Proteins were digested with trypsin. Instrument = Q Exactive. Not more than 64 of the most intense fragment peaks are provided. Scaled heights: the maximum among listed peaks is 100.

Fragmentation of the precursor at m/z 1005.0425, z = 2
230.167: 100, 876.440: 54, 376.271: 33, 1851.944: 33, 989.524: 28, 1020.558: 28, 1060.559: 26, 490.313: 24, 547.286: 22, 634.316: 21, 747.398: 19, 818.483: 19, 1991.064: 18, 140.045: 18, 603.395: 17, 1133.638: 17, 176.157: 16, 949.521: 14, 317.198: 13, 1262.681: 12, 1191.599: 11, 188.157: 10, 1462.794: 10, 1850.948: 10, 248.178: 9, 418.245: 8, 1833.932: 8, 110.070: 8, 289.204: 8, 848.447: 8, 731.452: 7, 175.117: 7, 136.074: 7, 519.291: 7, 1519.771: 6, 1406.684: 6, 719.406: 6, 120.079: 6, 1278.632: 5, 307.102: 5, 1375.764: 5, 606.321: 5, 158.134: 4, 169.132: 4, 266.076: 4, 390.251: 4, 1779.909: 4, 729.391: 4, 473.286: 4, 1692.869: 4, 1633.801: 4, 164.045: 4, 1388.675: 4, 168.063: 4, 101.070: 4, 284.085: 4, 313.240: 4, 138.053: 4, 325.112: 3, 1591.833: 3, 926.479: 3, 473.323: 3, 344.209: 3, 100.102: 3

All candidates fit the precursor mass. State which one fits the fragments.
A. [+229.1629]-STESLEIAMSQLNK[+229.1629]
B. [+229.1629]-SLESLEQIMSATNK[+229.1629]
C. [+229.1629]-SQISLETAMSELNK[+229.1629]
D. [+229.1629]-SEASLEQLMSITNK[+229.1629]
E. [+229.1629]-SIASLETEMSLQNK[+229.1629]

A.

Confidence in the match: 0.90
Fragment matches: 101.07 -> Imm-Q, 230.17 -> tag ion, 289.20 -> a_1, 317.20 -> b_1, 376.27 -> y_1, 390.25 -> a_2, 418.25 -> b_2, 473.29 -> y_2-NH3, 490.31 -> y_2, 519.29 -> a_3, 547.29 -> b_3, 603.40 -> y_3, 606.32 -> a_4, 634.32 -> b_4, 719.41 -> a_5, 729.39 -> b_5-H2O, 731.45 -> y_4, 747.40 -> b_5, 818.48 -> y_5, 848.45 -> a_6, 876.44 -> b_6, 949.52 -> y_6, 989.52 -> b_7, 1020.56 -> y_7, 1060.56 -> b_8, 1133.64 -> y_8, 1191.60 -> b_9, 1262.68 -> y_9, 1278.63 -> b_10, 1375.76 -> y_10, 1388.68 -> b_11-H2O, 1406.68 -> b_11, 1462.79 -> y_11, 1519.77 -> b_12, 1591.83 -> y_12, 1633.80 -> b_13, 1692.87 -> y_13